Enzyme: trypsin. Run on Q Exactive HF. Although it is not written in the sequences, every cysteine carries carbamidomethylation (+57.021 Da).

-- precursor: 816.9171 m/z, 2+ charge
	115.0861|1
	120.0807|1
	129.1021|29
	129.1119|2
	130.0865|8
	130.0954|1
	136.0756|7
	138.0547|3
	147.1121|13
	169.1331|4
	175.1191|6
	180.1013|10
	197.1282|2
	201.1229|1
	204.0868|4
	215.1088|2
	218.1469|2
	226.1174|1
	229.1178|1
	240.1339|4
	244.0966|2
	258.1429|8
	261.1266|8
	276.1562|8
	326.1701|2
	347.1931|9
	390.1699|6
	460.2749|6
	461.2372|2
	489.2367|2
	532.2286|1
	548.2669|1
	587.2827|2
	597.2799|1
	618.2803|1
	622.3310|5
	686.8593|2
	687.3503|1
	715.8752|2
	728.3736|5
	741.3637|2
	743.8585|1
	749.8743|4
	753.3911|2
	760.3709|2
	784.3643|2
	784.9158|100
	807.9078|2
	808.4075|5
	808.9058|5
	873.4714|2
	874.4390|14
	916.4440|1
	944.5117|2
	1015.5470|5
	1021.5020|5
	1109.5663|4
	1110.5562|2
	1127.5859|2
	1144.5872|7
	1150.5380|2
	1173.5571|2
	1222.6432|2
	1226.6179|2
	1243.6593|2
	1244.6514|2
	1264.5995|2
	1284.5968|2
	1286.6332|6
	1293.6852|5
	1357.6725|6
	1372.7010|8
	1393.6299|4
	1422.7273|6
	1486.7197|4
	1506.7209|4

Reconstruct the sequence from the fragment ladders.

The precursor ion at m/z 816.9171 carries charge 2+, so its neutral mass is 1631.820 Da.

From a start of water plus a proton (19.018), the y ions read from the C-terminal end:
y1 147.1121: +128.0943 = K
y2 276.1562: +129.0441 = E
y3 347.1931: +71.0369 = A
y4 460.2749: +113.0818 = L/I
y 873.4714: +413.1965 = an unread stretch
y 944.5117: +71.0403 = A
y 1015.5470: +71.0353 = A
y 1144.5872: +129.0402 = E
y 1243.6593: +99.0721 = V
y 1372.7010: +129.0417 = E
From the final y ion to the full peptide (MH+): 260.13 = a gap that may be L/I + M(+15.99), or P + Y (this step gives no order)

With a proton (1.007) as the starting point, the b ladder from the N-terminus reads:
b2 261.1266: +260.1193 = a gap that may be L/I + M(+15.99), or P + Y (this step gives no order)
b3 390.1699: +129.0433 = E
b4 489.2367: +99.0668 = V
b5 618.2803: +129.0436 = E
b 916.4440: +298.1637 = an unread stretch
b 1173.5571: +257.1131 = a gap that may be A + W, or E + Q (this step gives no order)
b 1286.6332: +113.0761 = L/I
b 1357.6725: +71.0393 = A
b 1486.7197: +129.0472 = E
Whole peptide (MH+, less water) minus the last b ion: 128.10 = K

b 916.4440 plus y 873.4714 differs from the neutral mass plus two protons by 156.08 = R

Together the steps give <260.1193>EVEAAR<257.1131>LAEK, with each open stretch written as its mass. Mass does not tell L from I, so L stands for either.

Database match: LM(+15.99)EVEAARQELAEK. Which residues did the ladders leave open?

260.1193: LM(+15.99), 260.119 by calculation
257.1131: QE, 257.101 by calculation
Calculated mass 1631.819 Da; observed 1631.820 Da.

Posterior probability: 99%
Fragment ions: 147.1121 = y1 | 276.1562 = y2 | 347.1931 = y3 | 460.2749 = y4 | 873.4714 = y7 | 944.5117 = y8 | 1015.5470 = y9 | 1144.5872 = y10 | 1243.6593 = y11 | 622.3310 = y11++ | 1372.7010 = y12 | 686.8593 = y12++ | 760.3709 = y13++ | 261.1266 = b2 | 390.1699 = b3 | 489.2367 = b4 | 618.2803 = b5 | 916.4440 = b8 | 1173.5571 = b10 | 587.2827 = b10++ | 1286.6332 = b11 | 1357.6725 = b12 | 1486.7197 = b13 | 743.8585 = b13++ | 129.1021 = y1-H2O | 130.0865 = y1-NH3 | 258.1429 = y2-H2O | 1127.5859 = y10-NH3 | 1226.6179 = y11-NH3 | 728.3736 = y13-CH4SO++ | 197.1282 = b2-CH4SO | 326.1701 = b3-CH4SO | 1222.6432 = b11-CH4SO | 784.9158 = p-CH4SO++ | 807.9078 = p-H2O++ | 808.4075 = p-NH3++ | 129.1119 = imm R | 808.9058 = p-NH3++ isotope
Likely interfering peptide: KLENEFPNSINSSR [z=2] - 175.1191 = y1 | 874.4390 = y8 | 1021.5020 = y9 | 1150.5380 = y10 | 1393.6299 = y12 | 1506.7209 = y13